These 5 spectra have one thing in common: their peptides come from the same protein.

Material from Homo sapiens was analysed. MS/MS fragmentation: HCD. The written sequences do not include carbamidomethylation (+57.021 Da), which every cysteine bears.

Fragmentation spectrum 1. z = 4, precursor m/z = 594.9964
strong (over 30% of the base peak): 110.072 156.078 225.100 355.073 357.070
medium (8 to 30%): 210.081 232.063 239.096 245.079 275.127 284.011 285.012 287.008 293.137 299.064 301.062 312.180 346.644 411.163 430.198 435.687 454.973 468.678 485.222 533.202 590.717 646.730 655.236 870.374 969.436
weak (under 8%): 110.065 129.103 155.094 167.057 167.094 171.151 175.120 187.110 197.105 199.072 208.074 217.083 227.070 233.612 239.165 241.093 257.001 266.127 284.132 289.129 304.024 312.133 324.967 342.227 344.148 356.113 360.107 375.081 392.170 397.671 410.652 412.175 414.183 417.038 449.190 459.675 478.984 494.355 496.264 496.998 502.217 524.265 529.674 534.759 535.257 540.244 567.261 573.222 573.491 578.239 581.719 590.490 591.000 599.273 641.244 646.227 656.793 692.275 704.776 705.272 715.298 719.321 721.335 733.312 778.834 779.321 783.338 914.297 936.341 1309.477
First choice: SHSHQDEDEDEVVSSEHHHH
Confidence in the match: very strong, 99%
Peaks accounted for:
- imm. H, 110.072
- y1, 156.078
- internal-VS, 187.110
- a2, 197.105
- internal-SE-H2O, 199.072
- internal-SE, 217.083
- b2, 225.100
- internal-DE-H2O, 227.070
- internal-DE, 245.079
- internal-HQ, 266.127
- y2-H2O, 275.127
- y4²⁺, 284.132
- b5²⁺, 289.129
- y2, 293.137
- b3, 312.133
- internal-DEV, 344.148
- b6²⁺, 346.644
- internal-DED, 360.107
- y6²⁺, 392.170
- b7²⁺, 411.163
- y3, 430.198
- y7²⁺, 435.687
- b4, 449.190
- b8-H2O²⁺, 459.675
- b8²⁺, 468.678
- y8²⁺, 485.222
- b9²⁺, 533.202
- y9²⁺, 534.759
- y9²⁺+i, 535.257
- y4, 567.261
- b10-H2O²⁺, 581.719
- precursor-H2O⁴⁺, 590.490
- b10²⁺, 590.717
- y10²⁺, 599.273
- b11-H2O²⁺, 646.227
- b11-NH3²⁺, 646.730
- b11²⁺, 655.236
- y11²⁺, 656.793
- b6, 692.275
- b12²⁺, 704.776
- b12²⁺+i, 705.272
- y13²⁺, 778.834
- y6, 783.338
- y7, 870.374
- b8, 936.341
- y8, 969.436
- b11, 1309.477

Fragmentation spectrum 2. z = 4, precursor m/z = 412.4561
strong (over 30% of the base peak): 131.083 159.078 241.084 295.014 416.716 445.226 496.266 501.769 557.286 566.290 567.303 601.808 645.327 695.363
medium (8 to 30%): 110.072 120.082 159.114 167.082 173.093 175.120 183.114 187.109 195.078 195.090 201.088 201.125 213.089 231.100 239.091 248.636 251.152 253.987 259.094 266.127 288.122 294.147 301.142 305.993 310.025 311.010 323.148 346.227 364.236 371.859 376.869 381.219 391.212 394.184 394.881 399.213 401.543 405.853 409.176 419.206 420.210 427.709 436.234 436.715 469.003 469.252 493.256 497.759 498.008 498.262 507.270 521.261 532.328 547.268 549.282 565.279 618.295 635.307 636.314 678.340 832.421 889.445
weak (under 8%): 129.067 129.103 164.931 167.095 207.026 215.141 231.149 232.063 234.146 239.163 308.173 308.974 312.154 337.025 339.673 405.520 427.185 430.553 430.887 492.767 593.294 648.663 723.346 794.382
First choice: EEVSAELGHQAPSHR
Confidence in the match: very strong, 99%
Peaks accounted for:
- imm. H, 110.072
- internal-SA-CO, 131.083
- internal-SA, 159.078
- internal-VS-CO, 159.114
- internal-GH-CO, 167.095
- internal-AE-CO, 173.093
- y1, 175.120
- internal-VS, 187.109
- internal-GH, 195.090
- internal-AE, 201.088
- a2, 231.100
- b2-H2O, 241.084
- y4²⁺, 248.636
- b2, 259.094
- internal-HQ, 266.127
- internal-SAE, 288.122
- internal-LGH, 308.173
- internal-GHQ, 323.148
- y6-NH3²⁺, 339.673
- internal-GHQA, 394.184
- y3, 399.213
- y11³⁺, 401.543
- y7²⁺, 416.716
- b4-H2O, 427.185
- y12³⁺, 430.553
- y12³⁺+i, 430.887
- internal-LGHQ, 436.234
- y8-NH3²⁺, 436.715
- y8²⁺, 445.226
- y9-H2O²⁺, 492.767
- y9-NH3²⁺, 493.256
- y4, 496.266
- y9²⁺, 501.769
- y10-H2O²⁺, 557.286
- y10²⁺, 566.290
- y5, 567.303
- y11-NH3²⁺, 593.294
- y11²⁺, 601.808
- y12-H2O²⁺, 636.314
- y12²⁺, 645.327
- y6-NH3, 678.340
- y6, 695.363
- y7, 832.421
- y8, 889.445

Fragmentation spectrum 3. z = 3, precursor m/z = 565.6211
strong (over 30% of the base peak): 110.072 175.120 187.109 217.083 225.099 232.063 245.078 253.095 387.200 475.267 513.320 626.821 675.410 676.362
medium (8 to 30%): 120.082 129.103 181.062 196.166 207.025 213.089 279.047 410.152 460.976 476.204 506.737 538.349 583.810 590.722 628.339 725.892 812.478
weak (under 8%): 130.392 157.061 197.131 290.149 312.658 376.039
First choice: DEVVSSEHHHHILR
Confidence in the match: very strong, 99%
Peaks accounted for:
- imm. H, 110.072
- y1, 175.120
- internal-VS, 187.109
- a2, 217.083
- b2, 245.078
- y7²⁺, 475.267
- y4, 538.349
- y10²⁺, 626.821
- y5, 675.410
- y11²⁺, 676.362
- y12²⁺, 725.892

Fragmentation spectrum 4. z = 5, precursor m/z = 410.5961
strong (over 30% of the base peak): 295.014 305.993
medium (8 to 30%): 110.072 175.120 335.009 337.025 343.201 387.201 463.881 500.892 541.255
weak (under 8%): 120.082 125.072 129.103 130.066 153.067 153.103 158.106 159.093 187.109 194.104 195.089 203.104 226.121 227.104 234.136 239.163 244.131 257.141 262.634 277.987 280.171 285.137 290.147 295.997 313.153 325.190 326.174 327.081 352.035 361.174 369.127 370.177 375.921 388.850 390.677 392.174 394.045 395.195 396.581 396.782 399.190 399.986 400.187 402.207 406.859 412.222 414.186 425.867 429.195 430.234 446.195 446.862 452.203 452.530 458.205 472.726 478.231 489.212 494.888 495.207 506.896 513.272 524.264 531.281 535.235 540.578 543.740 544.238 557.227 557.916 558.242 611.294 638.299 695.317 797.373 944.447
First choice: KDVSTENGHHFWSHPDR
Confidence in the match: very strong, 99%
Peaks accounted for:
- imm. H, 110.072
- imm. F, 120.082
- imm. W, 159.093
- y1, 175.120
- y3²⁺, 194.104
- b2-H2O, 226.121
- b2-NH3, 227.104
- b2, 244.131
- b5-H2O²⁺, 257.141
- y4²⁺, 262.634
- y2, 290.147
- b3-H2O, 325.190
- b3-NH3, 326.174
- b3, 343.201
- y8³⁺, 361.174
- y3-NH3, 370.177
- y3, 387.201
- y6-NH3²⁺, 390.677
- y6²⁺, 399.190
- y9³⁺, 406.859
- b4-H2O, 412.222
- y10³⁺, 425.867
- b4, 430.234
- internal-NGHH, 446.195
- y11³⁺, 463.881
- y7²⁺, 472.726
- y12³⁺, 506.896
- b5-H2O, 513.272
- y4, 524.264
- b5, 531.281
- y13³⁺, 540.578
- y8²⁺, 541.255
- y5, 611.294
- y10²⁺, 638.299
- y11²⁺, 695.317
- y6, 797.373
- y7, 944.447

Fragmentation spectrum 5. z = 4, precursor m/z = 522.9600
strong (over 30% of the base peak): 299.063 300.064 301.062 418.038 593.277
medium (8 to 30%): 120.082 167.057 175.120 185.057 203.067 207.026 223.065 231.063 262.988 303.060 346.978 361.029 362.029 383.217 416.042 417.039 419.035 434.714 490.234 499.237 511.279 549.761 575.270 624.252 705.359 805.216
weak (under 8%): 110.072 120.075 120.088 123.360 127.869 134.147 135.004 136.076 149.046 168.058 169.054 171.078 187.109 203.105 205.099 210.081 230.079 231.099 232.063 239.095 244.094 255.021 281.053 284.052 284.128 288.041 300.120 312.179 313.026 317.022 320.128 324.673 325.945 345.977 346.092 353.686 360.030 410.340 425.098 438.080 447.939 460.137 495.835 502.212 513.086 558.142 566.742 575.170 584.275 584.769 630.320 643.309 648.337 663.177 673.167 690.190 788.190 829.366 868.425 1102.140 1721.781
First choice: DDNDDDDVSTEYGHQAHR
Confidence in the match: strong, 90%
Peaks accounted for:
- imm. H, 110.072
- imm. Y, 136.076
- y1, 175.120
- a2, 203.067
- b2, 231.063
- y2, 312.179
- y5²⁺, 324.673
- internal-DDD, 346.092
- y3, 383.217
- y7²⁺, 434.714
- b4, 460.137
- y8-H2O²⁺, 490.234
- y8²⁺, 499.237
- y4, 511.279
- y9²⁺, 549.761
- b5-NH3, 558.142
- y10-H2O²⁺, 584.275
- y10-NH3²⁺, 584.769
- y10²⁺, 593.277
- y5, 648.337
- b6-NH3, 673.167
- b6, 690.190
- y6, 705.359
- b7-NH3, 788.190
- b7, 805.216
- y7, 868.425

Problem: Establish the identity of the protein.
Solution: Sarcoplasmic reticulum histidine-rich calcium-binding protein (HRC, P23327).

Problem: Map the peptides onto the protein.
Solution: KDVSTENGHHFWSHPDR (72-88), SHSHQDEDEDEVVSSEHHHH (157-176), DEVVSSEHHHHILR (166-179), DDNDDDDVSTEYGHQAHR (303-320), EEVSAELGHQAPSHR (428-442).

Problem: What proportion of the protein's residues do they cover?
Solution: Of 699 residues, they cover 73 (10%).